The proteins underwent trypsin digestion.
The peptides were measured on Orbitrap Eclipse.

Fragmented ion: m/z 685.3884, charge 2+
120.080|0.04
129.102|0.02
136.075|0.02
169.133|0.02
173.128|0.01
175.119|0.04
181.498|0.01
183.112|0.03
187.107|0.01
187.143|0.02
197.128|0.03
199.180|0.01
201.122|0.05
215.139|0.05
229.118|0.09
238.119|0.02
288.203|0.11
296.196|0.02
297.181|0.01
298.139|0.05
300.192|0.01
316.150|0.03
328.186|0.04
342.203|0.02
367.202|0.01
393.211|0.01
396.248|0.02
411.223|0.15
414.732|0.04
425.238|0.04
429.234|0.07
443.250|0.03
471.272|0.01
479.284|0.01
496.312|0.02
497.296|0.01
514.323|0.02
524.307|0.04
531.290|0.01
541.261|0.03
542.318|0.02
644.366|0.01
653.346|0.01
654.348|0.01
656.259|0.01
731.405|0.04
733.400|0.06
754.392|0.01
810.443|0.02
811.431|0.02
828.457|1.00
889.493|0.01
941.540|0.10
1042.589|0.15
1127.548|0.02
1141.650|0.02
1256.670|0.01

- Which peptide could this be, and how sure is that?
  LDVTLPSLQDIR (confidence 99%)

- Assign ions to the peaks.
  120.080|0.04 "n/a"
129.102|0.02 "n/a"
136.075|0.02 "n/a"
169.133|0.02 "n/a"
173.128|0.01 "n/a"
175.119|0.04 "y1"
181.498|0.01 "n/a"
183.112|0.03 "n/a"
187.107|0.01 "n/a"
187.143|0.02 "int TL-CO"
197.128|0.03 "int TL-H2O"
199.180|0.01 "n/a"
201.122|0.05 "a2"
215.139|0.05 "int TL"
229.118|0.09 "b2"
238.119|0.02 "n/a"
288.203|0.11 "y2"
296.196|0.02 "n/a"
297.181|0.01 "n/a"
298.139|0.05 "int DVT-H2O"
300.192|0.01 "a3"
316.150|0.03 "int DVT"
328.186|0.04 "b3"
342.203|0.02 "n/a"
367.202|0.01 "n/a"
393.211|0.01 "n/a"
396.248|0.02 "n/a"
411.223|0.15 "b4-H2O"
414.732|0.04 "y7++"
425.238|0.04 "n/a"
429.234|0.07 "b4"
443.250|0.03 "n/a"
471.272|0.01 "y8++"
479.284|0.01 "n/a"
496.312|0.02 "n/a"
497.296|0.01 "n/a"
514.323|0.02 "a5"
524.307|0.04 "b5-H2O"
531.290|0.01 "y4"
541.261|0.03 "int PSLQD"
542.318|0.02 "b5"
644.366|0.01 "y5"
653.346|0.01 "n/a"
654.348|0.01 "int PSLQDI"
656.259|0.01 "n/a"
731.405|0.04 "y6"
733.400|0.06 "n/a"
754.392|0.01 "n/a"
810.443|0.02 "y7-H2O"
811.431|0.02 "y7-NH3"
828.457|1.00 "y7"
889.493|0.01 "n/a"
941.540|0.10 "y8"
1042.589|0.15 "y9"
1127.548|0.02 "n/a"
1141.650|0.02 "y10"
1256.670|0.01 "n/a"

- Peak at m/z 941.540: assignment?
  At m/z 941.540 the ion is y8, which denotes the last 8 residues (LPSLQDIR), charge 1+.